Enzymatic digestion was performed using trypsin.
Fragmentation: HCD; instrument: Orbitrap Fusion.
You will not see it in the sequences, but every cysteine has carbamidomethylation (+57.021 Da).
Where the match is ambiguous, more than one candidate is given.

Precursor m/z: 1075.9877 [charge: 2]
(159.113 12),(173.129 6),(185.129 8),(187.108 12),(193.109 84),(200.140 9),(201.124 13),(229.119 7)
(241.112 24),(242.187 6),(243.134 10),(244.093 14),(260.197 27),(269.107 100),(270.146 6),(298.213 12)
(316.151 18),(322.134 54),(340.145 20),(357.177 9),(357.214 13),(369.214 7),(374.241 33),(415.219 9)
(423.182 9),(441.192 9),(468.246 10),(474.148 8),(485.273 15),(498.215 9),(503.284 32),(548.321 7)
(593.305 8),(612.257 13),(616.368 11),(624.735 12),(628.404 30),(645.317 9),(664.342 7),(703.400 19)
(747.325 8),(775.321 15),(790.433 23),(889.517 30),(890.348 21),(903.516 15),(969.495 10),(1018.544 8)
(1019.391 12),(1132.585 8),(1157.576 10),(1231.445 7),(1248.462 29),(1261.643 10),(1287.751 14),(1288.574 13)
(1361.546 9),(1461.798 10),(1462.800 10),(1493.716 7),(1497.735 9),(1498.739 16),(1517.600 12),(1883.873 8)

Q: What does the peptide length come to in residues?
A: 19 residues.

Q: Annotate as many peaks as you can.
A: 260.197 = y2 +LK, 374.241 = y3 +N, 503.284 = y4 +E, 616.368 = y5 +I, 703.400 = y6 +S, 790.433 = y7 +S, 903.516 = y8 +L, 1018.544 = y9 +D, 1132.585 = y10 +N, 269.107 = b2 +HM, 340.145 = b3 +A, 441.192 = b4 +T, 498.215 = b5 +G, 612.257 = b6 +N, 775.321 = b7 +Y, 890.348 = b8 +D, 1019.391 = b9 +E, 1248.462 = b11 +ND, 624.735 = b11^2, 1361.546 = b12 +L, 242.187 = y2-H2O, 357.214 = y3-NH3, 485.273 = y4-H2O, 322.134 = b3-H2O, 423.182 = b4-H2O, 1231.445 = b11-NH3, 1517.600 = b14-H2O, 241.112 = a2, 747.325 = a7, 173.129 = internal-LS-CO, 201.124 = internal-LS, 229.119 = internal-DL, 243.134 = internal-IE, 244.093 = internal-EN, 316.151 = internal-DLS, 357.177 = internal-IEN, 474.148 = internal-DEND

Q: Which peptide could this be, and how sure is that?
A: HMATGNYDENDLSSIENLK
ID confidence: almost certain, 99%

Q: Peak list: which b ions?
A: b2, b3, b4, b5, b6, b7, b8, b9, b11 and b12.

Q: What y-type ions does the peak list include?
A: y2, y3, y4, y5, y6, y7, y8, y9 and y10.